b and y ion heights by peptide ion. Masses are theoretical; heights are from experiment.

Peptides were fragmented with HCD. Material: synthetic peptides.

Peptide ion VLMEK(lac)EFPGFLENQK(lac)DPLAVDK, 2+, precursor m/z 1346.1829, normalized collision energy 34
147.113 13 = y1, 213.160 33 = b2, 262.140 33 = y2, 344.200 11 = b3, 361.208 27 = y3, 432.245 39 = y4
473.243 12 = b4, 545.329 6 = y5, 642.382 100 = y6, 673.359 12 = b5, 757.409 28 = y7, 802.401 11 = b6
949.470 10 = b7, 957.525 17 = y8, 1103.544 18 = b9, 1199.627 15 = y10, 1250.613 6 = b10, 1328.669 7 = y11
1441.753 6 = y12, 1645.843 8 = y14, 1742.896 28 = y15

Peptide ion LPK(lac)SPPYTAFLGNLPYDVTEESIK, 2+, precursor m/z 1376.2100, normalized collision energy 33
147.113 11 = y1, 211.144 10 = b2, 260.197 11 = y2, 347.229 22 = y3, 411.260 66 = b3, 476.271 18 = y4
498.292 58 = b4, 605.314 16 = y5, 706.362 39 = y6, 805.430 23 = y7, 920.457 17 = y8, 956.509 6 = b8
1127.568 85 = y20²⁺, 1174.614 16 = b10, 1180.573 100 = y10, 1293.657 19 = y11, 1464.722 38 = y13, 1571.847 8 = b14
1577.806 17 = y14, 1724.874 11 = y15, 1795.911 9 = y16, 1896.959 6 = y17

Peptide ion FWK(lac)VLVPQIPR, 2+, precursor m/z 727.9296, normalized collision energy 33
175.119 20 = y1, 272.172 18 = y2, 334.155 19 = b2, 385.256 3 = y3, 534.271 55 = b3, 610.367 100 = y5
633.340 10 = b4, 709.436 39 = y6, 746.424 5 = b5, 822.520 89 = y7, 921.588 91 = y8, 1121.704 54 = y9

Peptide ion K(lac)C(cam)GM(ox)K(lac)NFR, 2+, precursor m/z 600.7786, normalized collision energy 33
175.119 22 = y1, 322.187 17 = y2, 392.195 2 = y5²⁺, 418.175 27 = b3, 420.705 1 = y6²⁺, 436.230 23 = y3
636.346 28 = y4, 783.382 9 = y5, 840.403 100 = y6

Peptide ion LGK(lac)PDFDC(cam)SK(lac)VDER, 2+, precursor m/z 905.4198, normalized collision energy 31
171.113 8 = b2, 175.119 31 = y1, 304.162 44 = y2, 371.229 100 = b3, 419.188 12 = y3, 518.257 9 = y4
540.735 6 = y8²⁺, 583.309 5 = b5, 646.795 2 = b10²⁺, 718.373 10 = y5, 805.405 18 = y6, 845.404 12 = b7
848.878 19 = y13²⁺

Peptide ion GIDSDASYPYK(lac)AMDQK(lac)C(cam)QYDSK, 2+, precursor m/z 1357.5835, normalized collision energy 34
147.113 69 = y1, 171.113 70 = b2, 234.145 94 = y2, 349.172 100 = y3

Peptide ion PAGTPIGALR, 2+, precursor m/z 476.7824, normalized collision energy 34
169.097 35 = b2, 175.119 38 = y1, 226.119 30 = b3, 288.203 6 = y2, 313.703 4 = y6²⁺, 327.166 15 = b4
416.262 14 = y4, 529.346 7 = y5, 626.398 100 = y6, 727.446 8 = y7, 784.468 67 = y8, 855.505 58 = y9

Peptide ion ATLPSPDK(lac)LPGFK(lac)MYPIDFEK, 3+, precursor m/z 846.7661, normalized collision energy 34
147.113 13 = y1, 173.092 8 = b2, 276.155 7 = y2, 286.176 3 = b3, 326.171 23 = y5²⁺, 374.697 12 = y6²⁺
383.229 2 = b4, 423.224 22 = y3, 456.229 2 = y7²⁺, 538.251 27 = y4, 651.335 8 = y5, 748.388 100 = y6
772.379 18 = y12²⁺, 882.457 9 = b8, 911.451 51 = y7, 995.541 11 = b9, 1042.491 38 = y8, 1149.615 3 = b11
1242.608 17 = y9, 1296.683 5 = b12, 1389.676 4 = y10, 1446.697 6 = y11, 1543.750 24 = y12

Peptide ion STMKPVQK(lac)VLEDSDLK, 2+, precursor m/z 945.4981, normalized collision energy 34
147.113 16 = y1, 189.087 12 = b2, 260.197 25 = y2, 320.127 1 = b3, 375.224 4 = y3, 448.222 2 = b4
462.256 12 = y4, 486.763 4 = b8²⁺, 545.275 5 = b5, 577.283 14 = y5, 644.344 4 = b6, 657.360 2 = b11²⁺
706.325 13 = y6, 721.891 6 = y12²⁺, 772.402 3 = b7, 785.938 11 = y13²⁺, 819.409 22 = y7, 851.458 3 = y14²⁺
918.478 17 = y8, 972.518 6 = b8, 1071.587 9 = b9, 1118.594 16 = y9, 1184.671 2 = b10, 1246.652 11 = y10
1313.713 2 = b11, 1345.721 7 = y11, 1428.740 4 = b12, 1442.774 100 = y12, 1570.869 4 = y13, 1630.799 8 = b14
1701.909 1 = y14

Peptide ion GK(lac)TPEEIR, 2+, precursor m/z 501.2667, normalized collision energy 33
175.119 18 = y1, 258.145 44 = b2, 288.203 19 = y2, 322.174 17 = y5²⁺, 359.193 27 = b3, 372.698 3 = y6²⁺
417.246 8 = y3, 456.245 1 = b4, 546.288 10 = y4, 643.341 100 = y5, 714.330 1 = b6, 744.389 64 = y6

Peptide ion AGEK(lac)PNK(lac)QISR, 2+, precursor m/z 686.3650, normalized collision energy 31
129.066 5 = b2, 175.119 20 = y1, 258.108 14 = b3, 262.151 13 = y2, 335.164 1 = b6²⁺, 375.235 4 = y3
457.756 18 = y7²⁺, 458.225 14 = b4, 503.294 4 = y4, 555.277 1 = b5, 557.814 4 = y8²⁺, 669.320 3 = b6
703.410 4 = y5, 817.453 1 = y6, 869.436 1 = b7, 914.505 100 = y7, 1110.579 1 = b9, 1114.621 2 = y8